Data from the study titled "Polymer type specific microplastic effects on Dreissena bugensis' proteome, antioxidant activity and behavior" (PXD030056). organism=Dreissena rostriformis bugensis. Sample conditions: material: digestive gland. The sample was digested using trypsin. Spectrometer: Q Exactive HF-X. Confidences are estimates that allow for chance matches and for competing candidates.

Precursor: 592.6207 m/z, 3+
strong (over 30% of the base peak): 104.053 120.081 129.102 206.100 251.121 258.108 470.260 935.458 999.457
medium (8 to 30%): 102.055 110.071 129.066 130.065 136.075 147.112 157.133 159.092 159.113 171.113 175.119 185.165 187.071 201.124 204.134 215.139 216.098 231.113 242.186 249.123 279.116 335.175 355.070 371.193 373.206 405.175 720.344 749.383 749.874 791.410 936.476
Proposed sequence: MFAGELKPTTAFM(+15.99)MGK
Chance of being right: 85%
Other contenders: MFAGELKPTTAFMM(+15.99)GK, probability 5%
Too few site-determining ions to place the modification firmly.
PTMs: oxidation on M13
Elemental formula: C79H126N18O22S3
Precursor mass error: -3.0 ppm
Explained intensity: 58%
Precursor neutral mass: 1774.840 Da
Residues the ladder does not order: M1-F2, A3-K7, P8-M13
Peak annotations (first sequence):
m/z 102.055: E immonium
m/z 104.053: M immonium
m/z 120.081: F immonium
m/z 129.102: y1-H2O
m/z 147.112: y1
m/z 204.134: y2
m/z 251.121: a2
m/z 258.108: int AGE
m/z 279.116: b2
m/z 335.175: y3
m/z 371.193: int AGEL
m/z 405.175: int FAGE
m/z 749.383: y14^2
m/z 935.458: y9-CH4SO
m/z 999.457: y9